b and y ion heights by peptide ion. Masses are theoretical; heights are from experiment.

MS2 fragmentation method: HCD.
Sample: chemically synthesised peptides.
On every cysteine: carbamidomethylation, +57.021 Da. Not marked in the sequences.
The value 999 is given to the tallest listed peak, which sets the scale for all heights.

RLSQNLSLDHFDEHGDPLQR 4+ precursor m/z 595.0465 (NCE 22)
add_peak(175.119, 20) y1
add_peak(257.161, 20) y4 2+
add_peak(300.167, 80) b5 2+
add_peak(356.709, 70) b6 2+
add_peak(400.225, 100) b7 2+
add_peak(411.714, 60) y7 2+
add_peak(450.878, 140) y11 3+
add_peak(476.236, 749) y8 2+
add_peak(485.283, 50) b4
add_peak(489.220, 60) y12 3+
add_peak(513.314, 549) y4
add_peak(526.915, 60) y13 3+
add_peak(555.925, 120) y14 3+
add_peak(564.941, 280) b14 3+
add_peak(582.810, 50) b10 2+
add_peak(583.948, 90) b15 3+
add_peak(599.326, 360) b5
add_peak(607.283, 90) y10 2+
add_peak(622.291, 889) b16 3+
add_peak(628.341, 50) y5
add_peak(631.634, 30) y16 3+
add_peak(656.344, 20) b11 2+
add_peak(675.813, 100) y11 2+
add_peak(685.363, 220) y6
add_peak(712.410, 80) b6
add_peak(713.857, 999) b12 2+
add_peak(733.326, 210) y12 2+
add_peak(735.022, 30) b19 3+
add_peak(778.379, 140) b13 2+
add_peak(789.868, 220) y13 2+
add_peak(799.442, 50) b7
add_peak(833.384, 370) y14 2+
add_peak(932.932, 30) b16 2+
add_peak(1027.553, 50) b9

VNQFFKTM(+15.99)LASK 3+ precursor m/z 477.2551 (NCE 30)
add_peak(147.113, 270) y1
add_peak(214.119, 390) b2
add_peak(234.145, 350) y2
add_peak(305.182, 190) y3
add_peak(333.678, 20) y6 2+
add_peak(342.177, 120) b3
add_peak(397.726, 270) y7 2+
add_peak(418.266, 150) y4
add_peak(471.260, 629) y8 2+
add_peak(489.246, 10) b4
add_peak(544.794, 500) y9 2+
add_peak(565.301, 100) y5
add_peak(608.823, 250) y10 2+
add_peak(665.845, 669) y11 2+
add_peak(666.349, 999) y6
add_peak(794.444, 260) y7
add_peak(941.512, 210) y8
add_peak(1088.581, 120) y9

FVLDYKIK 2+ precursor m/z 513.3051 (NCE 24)
add_peak(147.113, 30) y1
add_peak(247.144, 380) b2
add_peak(260.197, 10) y2
add_peak(360.228, 20) b3
add_peak(388.292, 10) y3
add_peak(390.237, 80) y6 2+
add_peak(439.771, 50) y7 2+
add_peak(475.255, 20) b4
add_peak(551.355, 90) y4
add_peak(666.382, 180) y5
add_peak(779.466, 999) y6
add_peak(878.535, 70) y7

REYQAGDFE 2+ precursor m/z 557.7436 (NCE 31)
add_peak(148.060, 210) y1
add_peak(286.151, 20) b2
add_peak(289.140, 40) b4 2+
add_peak(295.129, 210) y2
add_peak(324.659, 30) b5 2+
add_peak(449.214, 30) b3
add_peak(577.273, 190) b4
add_peak(648.310, 110) b5
add_peak(705.331, 100) b6
add_peak(820.358, 999) b7
add_peak(967.427, 150) b8

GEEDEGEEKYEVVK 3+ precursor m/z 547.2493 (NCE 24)
add_peak(147.113, 20) y1
add_peak(187.071, 340) b2
add_peak(246.181, 10) y2
add_peak(316.114, 20) b3
add_peak(447.750, 20) y7 2+
add_peak(540.782, 90) y9 2+
add_peak(605.304, 90) y10 2+
add_peak(637.356, 10) y5
add_peak(662.817, 280) y11 2+
add_peak(727.338, 999) y12 2+

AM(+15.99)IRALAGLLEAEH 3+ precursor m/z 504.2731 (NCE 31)
add_peak(156.077, 999) y1
add_peak(219.080, 50) b2
add_peak(244.636, 30) b4 2+
add_peak(280.155, 50) b5 2+
add_peak(285.119, 220) y2
add_peak(299.645, 190) y5 2+
add_peak(336.697, 90) b6 2+
add_peak(356.156, 410) y3
add_peak(372.215, 40) b7 2+
add_peak(400.726, 130) b8 2+
add_peak(457.268, 30) b9 2+
add_peak(485.199, 739) y4
add_peak(488.265, 40) b4
add_peak(513.810, 10) b10 2+
add_peak(559.302, 140) b5
add_peak(590.328, 50) y11 2+
add_peak(598.283, 829) y5
add_peak(646.870, 190) y12 2+
add_peak(672.386, 240) b6
add_peak(711.367, 80) y6
add_peak(720.387, 30) y13 2+
add_peak(743.423, 170) b7
add_peak(768.389, 210) y7
add_peak(800.445, 969) b8
add_peak(839.426, 100) y8
add_peak(913.529, 539) b9
add_peak(1026.613, 30) b10

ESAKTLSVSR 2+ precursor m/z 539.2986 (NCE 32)
add_peak(175.119, 100) y1
add_peak(217.082, 50) b2
add_peak(262.151, 50) y2
add_peak(288.119, 10) b3
add_peak(361.219, 60) y3
add_peak(395.743, 140) y7 2+
add_peak(416.214, 30) b4
add_peak(431.261, 70) y8 2+
add_peak(448.251, 270) y4
add_peak(474.777, 130) y9 2+
add_peak(517.262, 40) b5
add_peak(561.336, 400) y5
add_peak(662.383, 999) y6
add_peak(790.478, 220) y7
add_peak(861.515, 120) y8
add_peak(948.547, 20) y9

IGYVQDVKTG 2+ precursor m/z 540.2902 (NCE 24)
add_peak(171.113, 250) b2
add_peak(177.087, 360) y2
add_peak(305.182, 420) y3
add_peak(334.176, 699) b3
add_peak(373.706, 50) y7 2+
add_peak(404.250, 250) y4
add_peak(433.245, 210) b4
add_peak(455.237, 400) y8 2+
add_peak(483.748, 70) y9 2+
add_peak(502.774, 130) b9 2+
add_peak(519.277, 340) y5
add_peak(561.303, 120) b5
add_peak(647.336, 999) y6
add_peak(676.330, 160) b6
add_peak(746.404, 679) y7
add_peak(775.398, 240) b7
add_peak(903.493, 190) b8
add_peak(909.468, 410) y8
add_peak(966.489, 979) y9

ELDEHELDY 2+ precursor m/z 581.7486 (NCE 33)
add_peak(182.081, 999) y1
add_peak(243.134, 66) b2
add_peak(297.108, 505) y2
add_peak(358.161, 22) b3
add_peak(624.262, 505) b5
add_peak(676.294, 99) y5
add_peak(753.305, 285) b6
add_peak(805.336, 44) y6
add_peak(866.389, 110) b7
add_peak(920.363, 230) y7
add_peak(981.416, 241) b8
add_peak(1033.447, 33) y8

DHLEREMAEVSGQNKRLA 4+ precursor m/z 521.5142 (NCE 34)
add_peak(203.139, 121) y2
add_peak(253.093, 999) b2
add_peak(301.193, 91) y5 2+
add_peak(326.164, 30) b5 2+
add_peak(359.240, 166) y3
add_peak(365.222, 30) y6 2+
add_peak(366.177, 121) b3
add_peak(390.685, 91) b6 2+
add_peak(393.733, 166) y7 2+
add_peak(433.200, 45) b11 3+
add_peak(435.231, 45) y12 3+
add_peak(437.249, 272) y8 2+
add_peak(456.206, 121) b7 2+
add_peak(486.783, 151) y9 2+
add_peak(491.724, 257) b8 2+
add_peak(530.279, 91) y14 3+
add_peak(551.304, 106) y10 2+
add_peak(556.245, 590) b9 2+
add_peak(573.293, 257) y15 3+
add_peak(586.823, 121) y11 2+
add_peak(601.378, 454) y5
add_peak(605.780, 106) b10 2+
add_peak(610.988, 848) y16 3+
add_peak(652.343, 76) y12 2+
add_peak(786.458, 182) y7
add_peak(873.490, 182) y8
add_peak(1111.484, 61) b9

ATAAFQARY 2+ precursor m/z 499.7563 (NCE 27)
add_peak(173.092, 320) b2
add_peak(182.081, 50) y1
add_peak(244.129, 130) b3
add_peak(315.166, 130) b4
add_peak(338.182, 40) y2
add_peak(342.677, 140) y5 2+
add_peak(378.195, 30) y6 2+
add_peak(409.219, 180) y3
add_peak(413.714, 60) y7 2+
add_peak(462.235, 20) b5
add_peak(464.238, 50) y8 2+
add_peak(537.278, 400) y4
add_peak(590.293, 10) b6
add_peak(684.346, 869) y5
add_peak(755.383, 749) y6
add_peak(817.432, 20) b8
add_peak(826.421, 999) y7
add_peak(927.468, 50) y8

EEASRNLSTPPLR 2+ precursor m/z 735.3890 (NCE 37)
add_peak(175.119, 999) y1
add_peak(259.092, 230) b2
add_peak(482.309, 500) y4
add_peak(573.263, 120) b5
add_peak(606.346, 320) y11 2+
add_peak(670.388, 290) y6
add_peak(670.868, 200) y12 2+
add_peak(783.472, 130) y7
add_peak(887.422, 120) b8
add_peak(897.515, 220) y8
add_peak(988.469, 290) b9

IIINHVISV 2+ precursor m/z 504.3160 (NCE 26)
add_peak(118.086, 200) y1
add_peak(205.118, 999) y2
add_peak(227.175, 529) b2
add_peak(296.184, 20) b5 2+
add_peak(318.202, 50) y3
add_peak(340.259, 20) b3
add_peak(345.719, 150) b6 2+
add_peak(391.232, 20) y7 2+
add_peak(402.261, 30) b7 2+
add_peak(445.777, 60) b8 2+
add_peak(447.774, 20) y8 2+
add_peak(554.330, 70) y5
add_peak(591.361, 160) b5
add_peak(668.373, 130) y6
add_peak(690.430, 699) b6
add_peak(781.457, 909) y7
add_peak(803.514, 739) b7
add_peak(890.546, 180) b8
add_peak(894.541, 200) y8